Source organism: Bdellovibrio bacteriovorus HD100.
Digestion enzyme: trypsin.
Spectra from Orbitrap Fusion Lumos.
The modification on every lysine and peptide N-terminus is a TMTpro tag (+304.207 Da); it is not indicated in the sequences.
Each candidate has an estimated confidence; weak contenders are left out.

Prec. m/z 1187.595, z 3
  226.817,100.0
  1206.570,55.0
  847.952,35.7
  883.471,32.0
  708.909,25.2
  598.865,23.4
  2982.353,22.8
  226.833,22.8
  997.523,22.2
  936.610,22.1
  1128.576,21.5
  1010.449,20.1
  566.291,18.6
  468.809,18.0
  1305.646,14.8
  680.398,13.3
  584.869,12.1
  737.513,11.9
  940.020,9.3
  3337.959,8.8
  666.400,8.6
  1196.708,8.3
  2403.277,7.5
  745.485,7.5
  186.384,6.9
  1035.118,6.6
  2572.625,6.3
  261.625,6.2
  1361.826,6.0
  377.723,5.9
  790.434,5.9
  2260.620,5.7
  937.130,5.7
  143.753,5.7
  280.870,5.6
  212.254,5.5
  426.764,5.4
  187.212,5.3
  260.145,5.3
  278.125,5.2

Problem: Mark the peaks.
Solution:
  566.29 y4
  1010.45 y9
  1206.57 y11
  1305.65 y12
  737.51 b1
  936.61 b3
  468.81 b3^2+
  598.87 b5^2+
  680.40 b6^2+
  708.91 b7^2+
  790.43 b8^2+
  847.95 b9^2+
  883.47 b10^2+
  940.02 b11^2+
  997.52 b12^2+
  1128.58 b14^2+

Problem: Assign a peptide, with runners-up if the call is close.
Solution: KAQPYYGYDALDFDVPVGTNGDIYDR (0.99)

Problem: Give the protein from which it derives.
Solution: NADH-quinone oxidoreductase subunit C/D (nuoC, Q6MIR5), residues 401 to 426.